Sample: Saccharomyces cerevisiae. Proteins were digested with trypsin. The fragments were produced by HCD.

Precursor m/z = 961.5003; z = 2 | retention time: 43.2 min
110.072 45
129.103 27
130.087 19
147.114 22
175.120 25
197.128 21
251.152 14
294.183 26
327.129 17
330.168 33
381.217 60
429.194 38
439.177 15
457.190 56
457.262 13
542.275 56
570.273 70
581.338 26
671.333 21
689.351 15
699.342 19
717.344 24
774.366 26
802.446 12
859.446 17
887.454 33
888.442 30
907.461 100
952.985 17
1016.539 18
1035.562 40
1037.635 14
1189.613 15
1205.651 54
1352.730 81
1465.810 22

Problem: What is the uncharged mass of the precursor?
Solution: 1920.986 Da, i.e. (m/z − 1.00728) × 2.

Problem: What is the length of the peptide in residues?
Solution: Its length is 17 residues.

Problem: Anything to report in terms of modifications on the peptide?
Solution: The answer is no.

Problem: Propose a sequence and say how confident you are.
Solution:
- MTSHLFGLKPNDTVSFK (confidence 99%)

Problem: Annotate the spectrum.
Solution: 110.072 (imm(H)) | 129.103 (y1-H2O) | 130.087 (y1-NH3) | 147.114 (y1) | 251.152 (internal HL) | 294.183 (y2) | 381.217 (y3) | 429.194 (a4) | 439.177 (b4-H2O) | 457.190 (b4) | 542.275 (a5) | 570.273 (b5) | 581.338 (y5) | 671.333 (b12 2+) | 689.351 (a6) | 699.342 (b6-H2O) | 717.344 (b6) | 774.366 (b7) | 887.454 (b8) | 888.442 (b16 2+) | 907.461 (y8) | 952.985 (precursor-NH3 2+) | 1035.562 (y9) | 1205.651 (y11) | 1352.730 (y12) | 1465.810 (y13)

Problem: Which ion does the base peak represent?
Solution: The signal at m/z 907.461 is annotated y8: the last 8 residues (PNDTVSFK), charge 1+.

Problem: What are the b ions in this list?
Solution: b4, b5, b6, b7, b8, b12 and b16.